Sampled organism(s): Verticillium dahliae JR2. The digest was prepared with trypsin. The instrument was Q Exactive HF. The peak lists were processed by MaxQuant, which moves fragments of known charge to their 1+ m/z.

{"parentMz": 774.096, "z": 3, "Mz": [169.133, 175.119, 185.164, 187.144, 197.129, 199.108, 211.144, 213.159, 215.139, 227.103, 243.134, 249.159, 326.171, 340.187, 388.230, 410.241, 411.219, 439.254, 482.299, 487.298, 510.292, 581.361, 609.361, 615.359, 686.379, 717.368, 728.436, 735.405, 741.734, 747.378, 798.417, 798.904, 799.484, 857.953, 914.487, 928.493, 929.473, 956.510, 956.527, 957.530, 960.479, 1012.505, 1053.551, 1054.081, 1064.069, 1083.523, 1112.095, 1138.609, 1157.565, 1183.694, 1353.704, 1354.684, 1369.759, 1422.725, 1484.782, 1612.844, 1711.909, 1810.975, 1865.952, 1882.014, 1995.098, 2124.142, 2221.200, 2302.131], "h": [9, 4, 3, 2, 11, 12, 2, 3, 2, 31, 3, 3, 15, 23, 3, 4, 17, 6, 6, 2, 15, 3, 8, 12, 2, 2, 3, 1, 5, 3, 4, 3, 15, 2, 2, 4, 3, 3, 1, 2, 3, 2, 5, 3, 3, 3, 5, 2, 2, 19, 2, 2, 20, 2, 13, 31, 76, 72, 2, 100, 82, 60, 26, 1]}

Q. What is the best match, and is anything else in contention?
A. VPELAVVQDADRLDAIGAVGVGR
Probability correct: 99%

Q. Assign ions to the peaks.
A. 175.119 y1 | 388.230 y4 | 487.298 y5 | 615.359 y7 | 728.436 y8 | 799.484 y9 | 1183.694 y12 | 1369.759 y14 | 1484.782 y15 | 1612.844 y16 | 1711.909 y17 | 1810.975 y18 | 1882.014 y19 | 1995.098 y20 | 2124.142 y21 | 2221.200 y22 | 197.129 b2 | 326.171 b3 | 439.254 b4 | 510.292 b5 | 609.361 b6 | 798.417 y16-NH3++ | 169.133 a2 | 482.299 a5 | 199.108 internal-PE-CO | 215.139 internal-EL-CO | 227.103 internal-PE | 243.134 internal-EL | 340.187 internal-PEL

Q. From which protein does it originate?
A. Uncharacterized protein (BJF96_g9311, A0A2J8CSV4), residues 132 to 154 (other genes whose proteins hold it: 1).

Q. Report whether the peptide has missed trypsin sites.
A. 1 missed: after R12.